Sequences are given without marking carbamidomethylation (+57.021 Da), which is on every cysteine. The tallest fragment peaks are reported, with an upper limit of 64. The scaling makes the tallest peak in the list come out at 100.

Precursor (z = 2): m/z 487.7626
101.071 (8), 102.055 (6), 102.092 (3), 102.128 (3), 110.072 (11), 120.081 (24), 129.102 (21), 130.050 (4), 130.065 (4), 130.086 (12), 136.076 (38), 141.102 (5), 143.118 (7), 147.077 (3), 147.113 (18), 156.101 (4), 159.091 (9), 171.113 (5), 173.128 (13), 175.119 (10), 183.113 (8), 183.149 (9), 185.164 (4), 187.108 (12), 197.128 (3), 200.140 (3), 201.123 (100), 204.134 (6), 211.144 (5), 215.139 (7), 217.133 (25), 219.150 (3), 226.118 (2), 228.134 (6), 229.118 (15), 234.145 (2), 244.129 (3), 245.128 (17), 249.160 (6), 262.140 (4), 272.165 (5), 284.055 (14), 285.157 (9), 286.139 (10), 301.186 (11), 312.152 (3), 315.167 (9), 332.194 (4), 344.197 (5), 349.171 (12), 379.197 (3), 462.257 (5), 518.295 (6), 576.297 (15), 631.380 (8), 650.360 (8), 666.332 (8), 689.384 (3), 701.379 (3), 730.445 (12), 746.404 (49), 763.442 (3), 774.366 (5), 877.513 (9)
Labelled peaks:
mz,ion
147.113,y1
262.140,y2
349.171,y3
462.257,y4
576.297,y5
689.384,y6
746.404,y7
229.118,b2
286.139,b3
129.102,y1-H2O
130.086,y1-NH3
244.129,y2-H2O
201.123,a2
285.157,int. GIN
315.167,int. NLS
Peptide candidates:
  DLGINLSDK	0.99
Molecular formula: C41H71N11O16
Matched intensity: 43%
Bonds covered: 7 of 8
Protein: Mitochondrial adenyl nucleotide antiporter SLC25A24 (slc25a24, Q66L49)
Location: 118-126
Observed mass: 973.511 Da
Residues whose order the peaks leave open: D1-L2

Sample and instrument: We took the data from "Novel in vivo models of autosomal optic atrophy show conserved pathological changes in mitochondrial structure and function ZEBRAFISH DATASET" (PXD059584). The sample derives from Danio rerio. The study tests how loss of Opa1, the gene behind autosomal optic atrophy, affects mitochondrial proteins in vivo, using zebrafish opa1 crispant larvae. Heads of opa1 crispant and buffer-injected control larvae at about 123 hours post fertilisation were compared by label-free proteomics. Proteolysis was carried out with trypsin. Measurements were performed with Q Exactive as the instrument. The software merged each recognised isotope cluster into one peak at charge 1.